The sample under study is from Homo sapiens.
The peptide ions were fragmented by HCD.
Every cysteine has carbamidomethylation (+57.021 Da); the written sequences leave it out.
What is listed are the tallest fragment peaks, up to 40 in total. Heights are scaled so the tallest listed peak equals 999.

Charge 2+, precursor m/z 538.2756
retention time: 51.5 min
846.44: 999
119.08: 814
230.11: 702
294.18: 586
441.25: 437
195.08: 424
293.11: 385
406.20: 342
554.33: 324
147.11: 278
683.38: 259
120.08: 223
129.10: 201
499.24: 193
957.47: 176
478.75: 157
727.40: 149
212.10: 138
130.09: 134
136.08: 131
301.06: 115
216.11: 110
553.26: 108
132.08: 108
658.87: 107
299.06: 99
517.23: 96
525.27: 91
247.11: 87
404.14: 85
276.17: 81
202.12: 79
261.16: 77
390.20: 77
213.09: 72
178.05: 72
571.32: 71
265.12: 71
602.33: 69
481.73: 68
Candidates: {"TQYELFFK": "99%"}
Modifications: none; Chemical formula: C53H74N10O14; Mass error: -1.8 ppm; Protein's organism: Homo sapiens; Residues the ladder does not order: T1-Q2
Fragment annotation: 120.08 -> immonium F, 129.10 -> y1-H2O, 130.09 -> y1-NH3, 136.08 -> immonium Y, 147.11 -> y1, 202.12 -> a2, 212.10 -> b2-H2O, 213.09 -> b2-NH3, 230.11 -> b2, 261.16 -> LF internal, 265.12 -> YE-CO internal, 276.17 -> y2-H2O, 293.11 -> YE internal, 294.18 -> y2, 390.20 -> ELF internal, 406.20 -> YEL internal, 441.25 -> y3, 478.75 -> y7-H2O(2+), 553.26 -> YELF internal, 554.33 -> y4, 683.38 -> y5, 846.44 -> y6, 957.47 -> y7-NH3